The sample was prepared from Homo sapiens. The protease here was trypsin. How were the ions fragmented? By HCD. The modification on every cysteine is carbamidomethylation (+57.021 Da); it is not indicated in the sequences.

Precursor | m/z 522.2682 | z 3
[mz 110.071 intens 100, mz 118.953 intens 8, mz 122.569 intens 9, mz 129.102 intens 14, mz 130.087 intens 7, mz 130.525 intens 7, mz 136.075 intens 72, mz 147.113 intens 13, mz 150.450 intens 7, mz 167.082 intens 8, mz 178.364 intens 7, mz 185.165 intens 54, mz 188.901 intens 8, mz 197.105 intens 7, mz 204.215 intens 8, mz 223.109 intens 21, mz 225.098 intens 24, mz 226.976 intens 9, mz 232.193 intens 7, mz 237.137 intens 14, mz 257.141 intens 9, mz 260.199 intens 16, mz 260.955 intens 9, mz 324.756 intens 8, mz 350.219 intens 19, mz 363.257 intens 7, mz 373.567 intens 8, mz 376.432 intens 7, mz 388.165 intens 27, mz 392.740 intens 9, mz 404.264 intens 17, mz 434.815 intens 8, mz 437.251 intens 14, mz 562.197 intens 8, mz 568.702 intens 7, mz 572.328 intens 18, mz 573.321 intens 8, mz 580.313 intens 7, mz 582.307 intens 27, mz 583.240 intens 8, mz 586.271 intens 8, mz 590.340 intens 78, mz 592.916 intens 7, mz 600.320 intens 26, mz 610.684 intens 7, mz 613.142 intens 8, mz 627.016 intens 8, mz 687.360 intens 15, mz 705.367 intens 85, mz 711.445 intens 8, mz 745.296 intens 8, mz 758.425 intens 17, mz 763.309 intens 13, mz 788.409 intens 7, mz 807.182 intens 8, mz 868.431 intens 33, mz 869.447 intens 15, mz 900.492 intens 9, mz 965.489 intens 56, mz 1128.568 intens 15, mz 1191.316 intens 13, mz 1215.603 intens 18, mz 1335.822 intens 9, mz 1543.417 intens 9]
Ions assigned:
110.071: immonium H
129.102: y1-H2O
130.087: y1-NH3
136.075: immonium Y
147.113: y1
185.165: a2
197.105: internal HS-CO
225.098: internal HS
237.137: internal VH
350.219: b3
388.165: internal HSY
404.264: y3
437.251: b4
572.328: y4-H2O
573.321: y4-NH3
582.307: b5-H2O
590.340: y4
600.320: b5
687.360: y5-H2O
705.367: y5
868.431: y6
965.489: y7
1128.568: y8
1215.603: y9
Proposed sequence: LVHSYPYDWRTK
Assignment confidence: 0.99
Runners-up: none
Mods: none; Molecular formula: C74H105N19O19; Calculated mass: 1563.7834 Da; Mass error: -0.4 ppm; Backbone bonds with an ion: 8 of 11; Protein: Isoleucine--tRNA ligase, mitochondrial (IARS2, Q9NSE4); Residues: 459-470; Observed mass: 1563.783 Da; Order taken from the database: L1-H3, R10-T11